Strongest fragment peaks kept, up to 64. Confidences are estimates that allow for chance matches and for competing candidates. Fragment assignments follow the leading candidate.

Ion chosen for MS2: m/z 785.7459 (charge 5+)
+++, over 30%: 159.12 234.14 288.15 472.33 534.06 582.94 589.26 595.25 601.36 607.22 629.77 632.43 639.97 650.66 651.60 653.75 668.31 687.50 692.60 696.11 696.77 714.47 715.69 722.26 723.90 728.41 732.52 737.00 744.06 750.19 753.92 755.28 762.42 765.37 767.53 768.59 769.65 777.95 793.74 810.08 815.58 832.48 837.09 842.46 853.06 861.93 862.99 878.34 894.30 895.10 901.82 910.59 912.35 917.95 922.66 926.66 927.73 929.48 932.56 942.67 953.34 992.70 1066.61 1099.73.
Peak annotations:
mz,ion
159.12,b2
234.14,y2
288.15,b3
472.33,y4
601.36,y5
714.47,y6
842.46,y7
922.66,b17^2
929.48,y8
1066.61,y9
First choice: SAEETGDARPETAM[Oxidation]DHEHM[Oxidation]TAAYPVEHSQLETHSK
Estimated confidence: high
Elemental formula: C161H246N48O63S2 | Cleavages seen: 10 of 34 | Protein match: Protein PRRC2C (Prrc2c, Q3TLH4) | Observed mass: 3923.693 Da

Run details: Source species: Mus musculus. The study asks how the C-terminal domain of the transcriptional coactivator PGC-1α binds RNA and assembles protein complexes in muscle cells. Recombinant His-tagged PGC-1α CTD was used to pull down interacting proteins from C2C12 myotube nuclear extracts, with or without RNase treatment, against no-bait controls; TMT proteomics was also performed. The peptides result from digestion with trypsin. The fragment scans are low resolution (about ±0.5 m/z).